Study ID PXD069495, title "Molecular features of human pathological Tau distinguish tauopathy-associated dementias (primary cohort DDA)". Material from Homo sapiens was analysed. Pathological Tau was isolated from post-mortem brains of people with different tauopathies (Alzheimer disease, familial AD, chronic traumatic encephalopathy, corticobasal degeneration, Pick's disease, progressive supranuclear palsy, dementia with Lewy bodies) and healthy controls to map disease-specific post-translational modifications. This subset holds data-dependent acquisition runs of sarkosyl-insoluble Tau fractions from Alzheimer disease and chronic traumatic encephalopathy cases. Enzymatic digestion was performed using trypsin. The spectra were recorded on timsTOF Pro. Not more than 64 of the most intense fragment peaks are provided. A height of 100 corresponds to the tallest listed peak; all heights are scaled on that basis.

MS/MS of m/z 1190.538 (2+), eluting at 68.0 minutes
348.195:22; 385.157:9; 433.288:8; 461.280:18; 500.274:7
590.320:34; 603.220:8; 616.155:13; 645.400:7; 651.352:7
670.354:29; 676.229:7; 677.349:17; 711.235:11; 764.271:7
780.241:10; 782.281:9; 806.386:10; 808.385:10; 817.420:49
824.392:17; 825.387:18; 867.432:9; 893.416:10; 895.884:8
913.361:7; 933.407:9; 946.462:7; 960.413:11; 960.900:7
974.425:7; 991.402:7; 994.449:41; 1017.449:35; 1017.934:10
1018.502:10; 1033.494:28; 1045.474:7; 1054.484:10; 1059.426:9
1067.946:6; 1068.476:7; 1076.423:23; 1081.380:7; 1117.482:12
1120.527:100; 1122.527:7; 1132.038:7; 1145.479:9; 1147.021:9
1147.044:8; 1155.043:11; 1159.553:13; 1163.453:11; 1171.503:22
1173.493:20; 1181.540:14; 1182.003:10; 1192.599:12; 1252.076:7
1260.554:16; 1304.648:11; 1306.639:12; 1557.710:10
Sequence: YLALESM[Oxidation]C[Trioxidation]TLASSEFSHEAVK [0.90]
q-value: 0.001; Neutral mass: 2379.061 Da
Peak assignments:
348.195,b3
461.280,b4
590.320,b5
670.354,y6
677.349,b6
806.386,b7-H2O
817.420,y7
824.392,b7
895.884,y16^2
946.462,y8
960.413,y17^2
1033.494,y9
1067.946,b19^2
1076.423,b9
1117.482,b20^2
1120.527,y10
1171.503,b10-H2O
1181.540,precursor-H2O^2
1260.554,b11
1304.648,y12